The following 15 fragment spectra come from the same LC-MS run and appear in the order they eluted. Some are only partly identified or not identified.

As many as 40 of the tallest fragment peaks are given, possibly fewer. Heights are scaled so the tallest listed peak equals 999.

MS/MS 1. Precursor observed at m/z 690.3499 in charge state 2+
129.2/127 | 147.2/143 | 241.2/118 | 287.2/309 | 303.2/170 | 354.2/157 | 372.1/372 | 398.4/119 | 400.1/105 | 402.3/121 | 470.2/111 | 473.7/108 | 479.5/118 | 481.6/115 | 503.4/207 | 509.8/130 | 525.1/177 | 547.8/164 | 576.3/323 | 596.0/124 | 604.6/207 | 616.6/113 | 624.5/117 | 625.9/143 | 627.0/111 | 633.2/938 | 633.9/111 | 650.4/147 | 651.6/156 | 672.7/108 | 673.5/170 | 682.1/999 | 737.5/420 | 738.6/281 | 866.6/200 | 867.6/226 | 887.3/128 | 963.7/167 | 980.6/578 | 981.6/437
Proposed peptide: N(deam)GGGLNESFTVRK
ID confidence: very strong
Also possible: none
Protein: Large ribosomal subunit protein bL19 (rplS, A9W963) | Species: Methylorubrum extorquens
Peak identities: 633.2 y(12)²⁺, 980.6 y(8), 981.6 y(8)+i, 737.5 y(6), 576.3 y(10)²⁺, 287.2 b(4), 604.6 y(11)²⁺, 503.4 y(4), 866.6 y(7), 303.2 y(2), 650.4 y(5), 147.2 y(1), 129.2 y(1)-H2O, 402.3 y(3), 400.1 b(5)

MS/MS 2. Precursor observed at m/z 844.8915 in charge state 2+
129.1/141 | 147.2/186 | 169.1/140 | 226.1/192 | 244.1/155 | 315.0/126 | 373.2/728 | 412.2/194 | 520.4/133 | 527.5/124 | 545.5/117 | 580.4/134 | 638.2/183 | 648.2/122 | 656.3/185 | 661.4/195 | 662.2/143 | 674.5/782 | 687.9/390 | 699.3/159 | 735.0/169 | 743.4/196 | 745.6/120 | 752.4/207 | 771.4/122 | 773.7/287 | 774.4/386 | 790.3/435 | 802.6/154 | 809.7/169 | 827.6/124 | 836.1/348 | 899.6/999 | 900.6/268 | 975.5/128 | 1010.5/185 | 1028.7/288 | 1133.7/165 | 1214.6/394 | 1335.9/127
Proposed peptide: AAGN(deam)C(cam)WEPKPGFPEK
ID confidence: very strong
Also possible: none
Peak identities: 899.6 y(8), 674.5 y(6), 373.2 y(3), 790.3 b(7), 1214.6 y(10), 687.9 y(11)²⁺, 836.1 precursor-H2O²⁺, 1028.7 y(9), 900.6 y(8)+i, 661.4 b(6), 147.2 y(1), 809.7 y(14)²⁺, 802.6 y(7), 129.1 y(1)-H2O, 520.4 y(4), 745.6 y(12)²⁺

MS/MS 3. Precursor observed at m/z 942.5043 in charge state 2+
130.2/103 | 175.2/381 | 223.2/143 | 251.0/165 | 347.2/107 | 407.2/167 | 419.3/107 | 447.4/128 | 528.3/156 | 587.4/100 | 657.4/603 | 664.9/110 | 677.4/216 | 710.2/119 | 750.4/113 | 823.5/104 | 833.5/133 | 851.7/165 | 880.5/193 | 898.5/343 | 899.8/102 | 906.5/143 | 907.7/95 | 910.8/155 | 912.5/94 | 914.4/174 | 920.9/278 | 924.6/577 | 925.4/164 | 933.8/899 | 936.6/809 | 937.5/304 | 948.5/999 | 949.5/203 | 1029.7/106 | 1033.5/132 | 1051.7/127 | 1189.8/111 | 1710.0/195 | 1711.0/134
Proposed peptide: LLTHPDRN(deam)GIVYTLDR
ID confidence: moderate
Also possible: none
Peak identities: 948.5 b(8), 933.8 precursor-H2O²⁺, 936.6 y(8), 175.2 y(1), 937.5 y(8)+i, 677.4 b(6), 949.5 b(8)+i, 1710.0 b(15), 1711.0 b(15)+i, 833.5 b(7), 1033.5 y(9)-H2O, 447.4 b(4)-H2O, 1051.7 y(9)

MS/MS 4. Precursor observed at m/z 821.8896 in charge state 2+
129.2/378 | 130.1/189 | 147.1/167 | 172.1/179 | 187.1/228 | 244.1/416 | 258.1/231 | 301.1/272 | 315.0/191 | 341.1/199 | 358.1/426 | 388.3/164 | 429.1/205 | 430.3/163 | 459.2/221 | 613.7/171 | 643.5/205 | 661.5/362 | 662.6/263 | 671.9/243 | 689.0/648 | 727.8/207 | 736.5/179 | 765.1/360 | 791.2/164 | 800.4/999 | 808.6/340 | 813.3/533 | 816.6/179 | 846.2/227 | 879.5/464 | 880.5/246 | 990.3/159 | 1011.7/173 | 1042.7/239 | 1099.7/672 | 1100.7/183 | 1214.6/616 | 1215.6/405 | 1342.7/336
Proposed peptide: (carb)-AGEGADGYAFSDALKK
ID confidence: strong
Also possible: none
Peak identities: 1099.7 y(10), 1214.6 y(11), 813.3 precursor-H2O²⁺, 879.5 y(8), 358.1 b(4), 1215.6 y(11)+i, 129.2 y(1)-H2O, 661.5 y(6), 765.1 y(15)²⁺, 808.6 y(7), 1342.7 y(13), 301.1 b(3), 880.5 y(8)+i, 671.9 y(13)²⁺, 1042.7 y(9), 459.2 y(4), 643.5 y(12)²⁺ or y(6)-H2O, 429.1 b(5), 1100.7 y(10)+i, 172.1 b(2), 736.5 y(14)²⁺, 147.1 y(1), 388.3 y(3)

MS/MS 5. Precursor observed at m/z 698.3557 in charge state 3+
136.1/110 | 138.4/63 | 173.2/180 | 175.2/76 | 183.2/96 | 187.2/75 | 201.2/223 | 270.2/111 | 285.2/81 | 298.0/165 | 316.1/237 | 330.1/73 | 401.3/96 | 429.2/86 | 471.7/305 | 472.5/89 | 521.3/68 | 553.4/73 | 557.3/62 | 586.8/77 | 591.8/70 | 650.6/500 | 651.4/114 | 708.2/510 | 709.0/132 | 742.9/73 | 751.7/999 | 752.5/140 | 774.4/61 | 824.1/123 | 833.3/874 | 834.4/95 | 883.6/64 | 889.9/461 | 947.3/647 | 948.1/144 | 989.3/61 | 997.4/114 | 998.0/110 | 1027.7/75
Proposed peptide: VTDLYSN(deam)EIDQLREQIR
ID confidence: strong
Also possible: none
Protein: Cyclic nucleotide-binding domain-containing protein (eshA, A0A1P8QJB3) | Species: Methylorubrum extorquens
Peak identities: 751.7 y(12)²⁺, 833.3 y(13)²⁺, 947.3 y(15)²⁺, 708.2 y(11)²⁺, 650.6 y(10)²⁺, 889.9 y(14)²⁺, 471.7 y(7)²⁺, 316.1 b(3), 201.2 b(2), 173.2 a(2), 298.0 b(3)-H2O, 824.1 y(13)-H2O²⁺, 997.4 y(16)²⁺, 270.2 y(2)-H2O, 136.1 imm(Y), 183.2 b(2)-H2O, 401.3 a(4), 429.2 b(4), 175.2 y(1)

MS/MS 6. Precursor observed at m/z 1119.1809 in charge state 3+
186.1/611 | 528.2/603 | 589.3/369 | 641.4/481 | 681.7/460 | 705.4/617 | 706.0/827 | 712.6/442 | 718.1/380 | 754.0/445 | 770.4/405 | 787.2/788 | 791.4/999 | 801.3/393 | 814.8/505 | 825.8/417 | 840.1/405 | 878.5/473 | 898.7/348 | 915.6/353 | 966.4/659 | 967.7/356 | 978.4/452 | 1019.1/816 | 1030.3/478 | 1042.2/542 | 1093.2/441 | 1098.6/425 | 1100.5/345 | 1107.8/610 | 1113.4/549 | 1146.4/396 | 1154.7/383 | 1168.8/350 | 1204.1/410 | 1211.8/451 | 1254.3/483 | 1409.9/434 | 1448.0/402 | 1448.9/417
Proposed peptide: NADC(cam)PQYTDHC(cam)FTGDYPTGLTDLAIAGPKR as its M+1 isotope
ID confidence: strong
Also possible: none
Protein: Amidophosphoribosyltransferase (purF, A0A1S1P706) | Species: Methylorubrum extorquens
Peak identities: 1019.1 y(27)³⁺, 787.2 y(15)²⁺, 186.1 b(2), 528.2 y(5), 641.4 y(6), 681.7 b(11)²⁺, 1211.8 y(12), 712.6 y(7), 1409.9 y(14), 825.8 y(8), 1448.0 y(26)²⁺, 1154.7 y(11)

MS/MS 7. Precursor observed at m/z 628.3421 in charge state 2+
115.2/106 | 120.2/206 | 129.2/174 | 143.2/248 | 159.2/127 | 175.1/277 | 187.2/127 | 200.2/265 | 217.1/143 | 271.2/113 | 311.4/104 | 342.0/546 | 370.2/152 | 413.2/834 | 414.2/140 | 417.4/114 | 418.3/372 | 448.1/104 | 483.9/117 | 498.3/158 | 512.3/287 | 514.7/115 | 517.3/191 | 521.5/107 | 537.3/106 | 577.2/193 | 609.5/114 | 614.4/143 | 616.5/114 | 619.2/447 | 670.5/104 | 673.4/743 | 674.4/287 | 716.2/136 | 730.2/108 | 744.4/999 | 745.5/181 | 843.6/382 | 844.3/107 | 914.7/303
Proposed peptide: (carb)-VAQAVAGVVGADR
ID confidence: strong
Also possible: none
Peak identities: 744.4 y(8), 413.2 b(4), 673.4 y(7), 342.0 b(3), 619.2 precursor-H2O²⁺, 843.6 y(9), 418.3 y(4), 914.7 y(10), 512.3 b(5), 674.4 y(7)+i, 175.1 y(1), 143.2 b(1), 517.3 y(5), 745.5 y(8)+i, 414.2 b(4)+i, 115.2 a(1)

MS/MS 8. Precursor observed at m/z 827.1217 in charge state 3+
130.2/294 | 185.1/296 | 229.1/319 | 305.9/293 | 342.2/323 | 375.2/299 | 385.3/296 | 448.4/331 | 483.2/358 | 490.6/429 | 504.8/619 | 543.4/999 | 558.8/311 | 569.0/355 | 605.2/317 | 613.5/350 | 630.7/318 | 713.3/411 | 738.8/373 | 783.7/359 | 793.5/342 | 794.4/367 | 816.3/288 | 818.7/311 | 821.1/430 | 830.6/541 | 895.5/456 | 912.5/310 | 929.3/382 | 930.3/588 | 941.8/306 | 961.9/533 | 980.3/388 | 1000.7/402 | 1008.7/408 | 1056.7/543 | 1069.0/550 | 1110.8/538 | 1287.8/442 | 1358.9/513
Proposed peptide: not identified

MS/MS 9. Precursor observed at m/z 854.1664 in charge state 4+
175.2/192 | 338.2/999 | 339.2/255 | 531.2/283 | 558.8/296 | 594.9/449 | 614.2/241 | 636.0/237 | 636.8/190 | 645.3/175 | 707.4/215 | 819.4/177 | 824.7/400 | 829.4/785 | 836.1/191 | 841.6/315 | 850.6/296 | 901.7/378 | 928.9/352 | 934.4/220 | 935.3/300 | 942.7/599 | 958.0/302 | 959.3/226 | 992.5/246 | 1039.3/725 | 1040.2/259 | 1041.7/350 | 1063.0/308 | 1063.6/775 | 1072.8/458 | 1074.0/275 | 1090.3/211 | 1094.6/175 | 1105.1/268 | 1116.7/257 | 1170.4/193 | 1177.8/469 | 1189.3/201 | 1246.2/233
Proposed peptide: TPN(deam)GENPLVHGATPILGVDVWEHSYYIDYR
ID confidence: moderate
Also possible: TPNGEN(deam)PLVHGATPILGVDVWEHSYYIDYR - very weak
These differ only in where the modification sits.
Protein: Superoxide dismutase (sodB, A0A1S1P2J3) | Species: Methylorubrum extorquens
Peak identities, assuming the first: 338.2 y(2), 942.7 b(19)²⁺, 1177.8 y(20)²⁺, 1072.8 y(28)³⁺, 594.9 b(12)²⁺, 824.7 b(8), 901.7 y(14)²⁺, 841.6 b(24)³⁺, 1063.0 y(17)²⁺, 958.0 y(15)²⁺, 558.8 y(8)²⁺, 531.2 b(10)²⁺, 1116.7 y(8), 992.5 b(20)²⁺, 614.2 b(6), 1246.2 y(21)²⁺, 934.4 y(24)³⁺ or b(19)-NH3²⁺, 175.2 y(1), 645.3 b(13)²⁺

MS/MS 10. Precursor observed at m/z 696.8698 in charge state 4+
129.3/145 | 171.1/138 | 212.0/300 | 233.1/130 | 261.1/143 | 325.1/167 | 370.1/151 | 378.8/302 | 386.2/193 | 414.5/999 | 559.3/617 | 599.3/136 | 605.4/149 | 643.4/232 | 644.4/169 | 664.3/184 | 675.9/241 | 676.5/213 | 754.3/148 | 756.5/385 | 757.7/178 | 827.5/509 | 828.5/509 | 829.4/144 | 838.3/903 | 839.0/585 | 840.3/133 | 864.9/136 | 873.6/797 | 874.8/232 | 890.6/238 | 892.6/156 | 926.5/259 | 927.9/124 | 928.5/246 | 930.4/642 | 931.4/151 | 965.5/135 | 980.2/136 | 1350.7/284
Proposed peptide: HGFTSLLAVIAPNLPC(cam)KPN(deam)TLMFNK
ID confidence: weak
Also possible: HGFTSLLAVIAPNLPC(cam)KPNTLMFN(deam)K - very weak
These differ only in where the modification sits.
Peak identities, assuming the first: 414.5 b(8)²⁺, 838.3 y(14)²⁺, 873.6 y(15)²⁺, 930.4 y(16)²⁺, 559.3 y(14)³⁺, 827.5 b(8), 756.5 b(7), 378.8 b(7)²⁺, 1350.7 y(11), 926.5 b(9), 675.9 y(11)²⁺, 643.4 b(6), 757.7 b(7)+i, 261.1 y(2), 965.5 y(8)

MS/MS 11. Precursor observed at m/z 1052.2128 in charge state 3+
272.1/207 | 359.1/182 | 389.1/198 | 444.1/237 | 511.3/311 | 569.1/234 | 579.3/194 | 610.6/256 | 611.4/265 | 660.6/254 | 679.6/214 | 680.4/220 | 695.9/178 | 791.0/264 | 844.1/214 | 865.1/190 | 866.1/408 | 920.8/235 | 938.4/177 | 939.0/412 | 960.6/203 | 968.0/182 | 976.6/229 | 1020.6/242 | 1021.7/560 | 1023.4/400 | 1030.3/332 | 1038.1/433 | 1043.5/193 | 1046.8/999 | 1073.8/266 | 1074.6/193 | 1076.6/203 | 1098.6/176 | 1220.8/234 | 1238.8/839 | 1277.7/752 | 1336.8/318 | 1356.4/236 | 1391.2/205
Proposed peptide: none found

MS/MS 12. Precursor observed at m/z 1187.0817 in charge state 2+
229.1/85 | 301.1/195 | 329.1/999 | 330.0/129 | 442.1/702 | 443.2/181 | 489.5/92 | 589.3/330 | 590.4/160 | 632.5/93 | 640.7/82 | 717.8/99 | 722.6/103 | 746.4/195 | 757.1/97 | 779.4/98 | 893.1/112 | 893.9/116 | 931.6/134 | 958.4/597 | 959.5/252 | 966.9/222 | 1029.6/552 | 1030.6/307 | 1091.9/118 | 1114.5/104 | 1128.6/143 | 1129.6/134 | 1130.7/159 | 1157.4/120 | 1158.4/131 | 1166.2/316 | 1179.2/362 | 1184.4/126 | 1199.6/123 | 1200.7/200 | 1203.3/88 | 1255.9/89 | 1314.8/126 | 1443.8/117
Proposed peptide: (carb)-ADVIFLDLEDAVAPDDKEQAR
ID confidence: strong
Also possible: none
Protein: CoA ester lyase (mclA, P71503) | Species: Methylorubrum extorquens
Peak identities: 329.1 b(3), 442.1 b(4), 958.4 y(8), 1029.6 y(9), 589.3 b(5), 1030.6 y(9)+i, 959.5 y(8)+i, 966.9 y(17)²⁺, 301.1 a(3), 746.4 y(6), 443.2 b(4)+i, 590.4 b(5)+i, 1128.6 y(10), 1314.8 y(12), 1199.6 y(11), 1443.8 y(13), 893.1 y(16)²⁺, 722.6 y(13)²⁺, 779.4 y(14)²⁺, 229.1 y(2)-NH3

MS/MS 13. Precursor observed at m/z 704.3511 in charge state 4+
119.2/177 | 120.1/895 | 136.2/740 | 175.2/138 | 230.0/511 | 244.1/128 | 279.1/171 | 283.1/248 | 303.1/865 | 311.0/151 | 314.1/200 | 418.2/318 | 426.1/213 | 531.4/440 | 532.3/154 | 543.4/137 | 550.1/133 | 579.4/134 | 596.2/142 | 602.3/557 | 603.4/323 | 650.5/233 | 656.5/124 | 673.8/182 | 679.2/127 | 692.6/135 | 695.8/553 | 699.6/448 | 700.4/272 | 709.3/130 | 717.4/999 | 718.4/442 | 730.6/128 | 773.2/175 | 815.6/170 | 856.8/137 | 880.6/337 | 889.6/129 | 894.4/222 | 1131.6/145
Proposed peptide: TQLEALAENVRDFGIEFYDALDQR as its M+1 isotope
ID confidence: very strong
Also possible: none
Protein: 3-isopropylmalate dehydratase large subunit (leuC, B7KRK4) | Species: Methylorubrum extorquens
Peak identities: 717.4 y(6), 120.1 imm(F), 303.1 y(2), 136.2 imm(Y), 602.3 y(5), 230.0 b(2), 699.6 precursor-H2O⁴⁺, 718.4 y(6)+i, 531.4 y(4), 880.6 y(7), 418.2 y(3), 894.4 b(16)²⁺, 773.2 b(14)²⁺, 532.3 y(4)+i, 175.2 y(1), 543.4 b(5), 709.3 b(7)-H2O, 656.5 b(6)

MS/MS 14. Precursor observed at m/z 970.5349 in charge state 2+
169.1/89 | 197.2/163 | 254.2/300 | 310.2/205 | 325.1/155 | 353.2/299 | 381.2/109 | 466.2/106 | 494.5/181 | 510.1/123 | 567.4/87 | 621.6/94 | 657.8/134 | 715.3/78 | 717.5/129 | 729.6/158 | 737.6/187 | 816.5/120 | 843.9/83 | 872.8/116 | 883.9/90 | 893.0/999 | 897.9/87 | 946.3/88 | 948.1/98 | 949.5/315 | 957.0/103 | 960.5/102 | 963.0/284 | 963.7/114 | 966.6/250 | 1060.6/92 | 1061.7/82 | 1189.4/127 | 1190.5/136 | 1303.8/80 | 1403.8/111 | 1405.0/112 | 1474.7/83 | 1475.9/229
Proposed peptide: (carb)-LPVLATLEDLDEEALKK
ID confidence: moderate
Also possible: none
Peak identities: 254.2 b(2), 353.2 b(3), 325.1 a(3), 717.5 y(6), 1403.8 y(12), 466.2 b(4), 1060.6 y(9), 843.9 y(15)²⁺, 1474.7 y(13)

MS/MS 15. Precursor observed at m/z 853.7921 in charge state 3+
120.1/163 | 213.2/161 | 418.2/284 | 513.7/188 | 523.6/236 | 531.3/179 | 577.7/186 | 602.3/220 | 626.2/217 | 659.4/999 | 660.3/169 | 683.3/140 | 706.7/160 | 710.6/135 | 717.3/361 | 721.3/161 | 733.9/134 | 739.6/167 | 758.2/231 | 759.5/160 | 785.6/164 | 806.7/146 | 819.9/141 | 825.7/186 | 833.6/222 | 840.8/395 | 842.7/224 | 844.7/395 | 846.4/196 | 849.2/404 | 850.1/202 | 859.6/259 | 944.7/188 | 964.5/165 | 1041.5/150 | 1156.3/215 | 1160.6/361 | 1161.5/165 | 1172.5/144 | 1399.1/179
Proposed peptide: SPLTNIIGFTQLLGDETVGALNER as its M+1 isotope
ID confidence: strong
Also possible: none
Peak identities: 659.4 y(6), 1160.6 y(11), 418.2 y(3), 859.6 y(8), 758.2 y(14)²⁺, 602.3 y(5), 626.2 b(6), 531.3 y(4), 1399.1 b(13), 660.3 y(6)+i, 739.6 b(7), 1161.5 y(11)+i, 120.1 imm(F), 1172.5 b(11)

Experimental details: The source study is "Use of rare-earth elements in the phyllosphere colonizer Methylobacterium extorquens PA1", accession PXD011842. The sample analysed here came from Methylorubrum extorquens PA1. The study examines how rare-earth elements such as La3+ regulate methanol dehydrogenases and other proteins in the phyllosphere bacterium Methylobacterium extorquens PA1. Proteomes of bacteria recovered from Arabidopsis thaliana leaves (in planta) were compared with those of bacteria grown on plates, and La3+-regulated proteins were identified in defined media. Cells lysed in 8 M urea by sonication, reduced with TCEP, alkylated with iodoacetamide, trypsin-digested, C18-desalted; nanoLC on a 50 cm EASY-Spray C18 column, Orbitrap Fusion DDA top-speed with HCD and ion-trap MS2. Recorded for this sample: strain: PA1; material: bacterial cells. enzyme=trypsin. Acquisition: HCD on Orbitrap Fusion. The fragment scans are low resolution (about ±0.5 m/z).